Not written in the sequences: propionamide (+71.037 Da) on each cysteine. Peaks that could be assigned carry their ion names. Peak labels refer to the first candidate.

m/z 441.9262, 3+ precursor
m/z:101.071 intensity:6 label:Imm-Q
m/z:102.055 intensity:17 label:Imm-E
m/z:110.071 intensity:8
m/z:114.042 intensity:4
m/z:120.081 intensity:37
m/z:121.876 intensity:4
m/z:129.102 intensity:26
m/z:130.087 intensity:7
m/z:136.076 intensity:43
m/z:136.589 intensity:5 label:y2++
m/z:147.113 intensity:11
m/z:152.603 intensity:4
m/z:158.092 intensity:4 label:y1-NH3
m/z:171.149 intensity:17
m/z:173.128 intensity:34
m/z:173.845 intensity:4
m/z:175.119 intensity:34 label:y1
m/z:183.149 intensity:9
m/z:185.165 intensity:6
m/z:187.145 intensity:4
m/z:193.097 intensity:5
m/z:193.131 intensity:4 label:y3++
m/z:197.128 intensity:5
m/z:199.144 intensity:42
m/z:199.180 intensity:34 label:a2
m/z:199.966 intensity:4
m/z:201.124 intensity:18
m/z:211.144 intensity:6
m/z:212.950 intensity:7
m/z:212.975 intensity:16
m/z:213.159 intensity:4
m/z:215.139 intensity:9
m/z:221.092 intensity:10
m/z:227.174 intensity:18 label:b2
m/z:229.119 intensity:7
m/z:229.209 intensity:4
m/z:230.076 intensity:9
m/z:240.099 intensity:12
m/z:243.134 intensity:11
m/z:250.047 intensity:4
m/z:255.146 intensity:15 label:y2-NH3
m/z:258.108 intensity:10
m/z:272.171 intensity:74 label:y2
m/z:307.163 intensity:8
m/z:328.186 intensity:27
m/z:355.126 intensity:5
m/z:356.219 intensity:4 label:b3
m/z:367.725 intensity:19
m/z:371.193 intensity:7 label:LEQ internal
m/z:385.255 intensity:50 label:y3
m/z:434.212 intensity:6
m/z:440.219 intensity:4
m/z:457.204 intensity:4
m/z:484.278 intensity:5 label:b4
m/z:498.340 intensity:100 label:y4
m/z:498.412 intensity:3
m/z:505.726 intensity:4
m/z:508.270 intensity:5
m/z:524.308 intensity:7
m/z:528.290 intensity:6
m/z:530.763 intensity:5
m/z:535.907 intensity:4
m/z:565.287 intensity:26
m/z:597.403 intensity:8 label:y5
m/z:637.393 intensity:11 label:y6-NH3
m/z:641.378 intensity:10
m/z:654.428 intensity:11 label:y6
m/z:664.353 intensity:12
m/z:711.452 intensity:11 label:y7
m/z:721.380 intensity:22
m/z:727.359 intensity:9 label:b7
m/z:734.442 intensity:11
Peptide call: ILEQEGGVLLPR
Estimated confidence: 99%
Elemental formula: C59H102N16O18 | Theoretical neutral mass: 1322.7558 Da | Precursor mass error: +0.7 ppm | Share of listed intensity explained: 42% | Backbone bonds with an ion: 10 of 11 | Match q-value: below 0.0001 | From protein: 5-oxoprolinase (OPLAH, Q75WB5) | Residues: 54-65 | Species: Bos taurus

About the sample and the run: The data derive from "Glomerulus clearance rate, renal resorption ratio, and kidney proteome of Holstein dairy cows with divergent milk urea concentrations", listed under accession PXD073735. The sample is from Bos taurus. Experimental condition: strain: German Holstein; material: kidney cortex and medulla; medium: total mixed ration, 15% crude protein. Cleavage enzyme: trypsin. The mass spectrometer used for acquisition was Q Exactive HF.